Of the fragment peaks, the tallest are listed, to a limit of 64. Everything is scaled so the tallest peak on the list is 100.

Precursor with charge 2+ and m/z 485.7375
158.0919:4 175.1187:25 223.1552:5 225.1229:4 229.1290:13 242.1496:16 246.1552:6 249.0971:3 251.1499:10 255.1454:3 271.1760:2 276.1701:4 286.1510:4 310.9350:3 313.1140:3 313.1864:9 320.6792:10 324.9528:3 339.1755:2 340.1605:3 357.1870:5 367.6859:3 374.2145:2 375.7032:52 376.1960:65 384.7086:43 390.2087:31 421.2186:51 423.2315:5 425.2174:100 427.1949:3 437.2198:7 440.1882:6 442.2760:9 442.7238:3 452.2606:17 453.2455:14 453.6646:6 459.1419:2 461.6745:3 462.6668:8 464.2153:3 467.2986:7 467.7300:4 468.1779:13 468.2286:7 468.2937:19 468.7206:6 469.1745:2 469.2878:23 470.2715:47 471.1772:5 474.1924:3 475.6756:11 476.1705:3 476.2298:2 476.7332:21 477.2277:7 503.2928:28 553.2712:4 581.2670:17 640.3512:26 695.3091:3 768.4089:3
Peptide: SDQHINTR
Reliability: almost certain
Runners-up: none found
Molecular formula: C38H63N15O15
Calculated monoisotopic mass: 969.4628 Da
Precursor error: -2.4 ppm
Intensity explained: 45%
Peak identities: y6-NH3++ at 376.20; y6-H2O++ at 375.70; y6++ at 384.71; y3 at 390.21; y4 at 503.29; y5 at 640.35; y1 at 175.12; prec-H2O++ at 476.73; b5 at 581.27; b4 at 468.18; internal HI at 251.15; y5++ at 320.68; prec-NH3++ at 477.23; a4 at 440.19; internal HI-CO at 223.16; y1-NH3 at 158.09; a5 at 553.27; y6 at 768.41; b6 at 695.31; b3-H2O at 313.11

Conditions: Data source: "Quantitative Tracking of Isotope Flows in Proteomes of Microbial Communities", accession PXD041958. Recorded for this sample: organism: acid mine drainage microbial community; material: biofilm; time: time point 0; setting: laboratory bioreactor, 40 °C, aerobic. The protein sample was treated with trypsin for digestion. The peptide ions were fragmented by CID; the mass spectrometer was LTQ Orbitrap Velos.